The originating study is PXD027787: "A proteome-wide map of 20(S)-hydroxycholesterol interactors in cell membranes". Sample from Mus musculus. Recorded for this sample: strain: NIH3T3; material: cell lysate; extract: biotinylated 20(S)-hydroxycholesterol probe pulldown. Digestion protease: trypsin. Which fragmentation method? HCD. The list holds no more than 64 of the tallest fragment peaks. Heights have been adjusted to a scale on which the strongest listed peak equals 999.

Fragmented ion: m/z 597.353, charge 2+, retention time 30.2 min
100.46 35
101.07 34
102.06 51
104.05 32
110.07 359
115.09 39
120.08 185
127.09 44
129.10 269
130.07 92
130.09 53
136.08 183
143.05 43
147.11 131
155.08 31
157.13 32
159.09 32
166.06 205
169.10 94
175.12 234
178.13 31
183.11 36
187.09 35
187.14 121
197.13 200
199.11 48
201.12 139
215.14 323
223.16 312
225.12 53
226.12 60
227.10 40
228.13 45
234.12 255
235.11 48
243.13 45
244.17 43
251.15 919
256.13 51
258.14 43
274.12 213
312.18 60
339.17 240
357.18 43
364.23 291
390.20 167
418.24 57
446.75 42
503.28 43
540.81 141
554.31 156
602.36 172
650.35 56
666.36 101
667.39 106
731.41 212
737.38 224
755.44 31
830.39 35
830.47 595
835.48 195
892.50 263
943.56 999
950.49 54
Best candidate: LHLVESLLNR
How sure: 0.99
Modified residues: none; Elemental formula: C53H92N16O15; Backbone bonds with an ion: 6 of 9; Protein match: Proteasome adapter and scaffold protein ECM29 (Ecpas, Q6PDI5); Order not shown by the fragments: S6-N9
Explained peaks:
100.46 35 ?
101.07 34 ?
102.06 51 imm E
104.05 32 ?
110.07 359 imm H
115.09 39 ?
120.08 185 ?
127.09 44 ?
129.10 269 ?
130.07 92 ?
130.09 53 ?
136.08 183 ?
143.05 43 ?
147.11 131 ?
155.08 31 ?
157.13 32 ?
159.09 32 ?
166.06 205 ?
169.10 94 ?
175.12 234 y(1)
178.13 31 ?
183.11 36 int SL-H2O
187.09 35 ?
187.14 121 ?
197.13 200 ?
199.11 48 ?
201.12 139 int SL
215.14 323 ?
223.16 312 a(2)
225.12 53 ?
226.12 60 ?
227.10 40 ?
228.13 45 int LN
234.12 255 ?
235.11 48 ?
243.13 45 ?
244.17 43 ?
251.15 919 b(2)
256.13 51 ?
258.14 43 ?
274.12 213 ?
312.18 60 ?
339.17 240 ?
357.18 43 ?
364.23 291 b(3)
390.20 167 ?
418.24 57 ?
446.75 42 ?
503.28 43 ?
540.81 141 y(9)^2+
554.31 156 ?
602.36 172 y(5)
650.35 56 ?
666.36 101 ?
667.39 106 ?
731.41 212 y(6)
737.38 224 ?
755.44 31 ?
830.39 35 ?
830.47 595 y(7)
835.48 195 ?
892.50 263 ?
943.56 999 y(8)
950.49 54 ?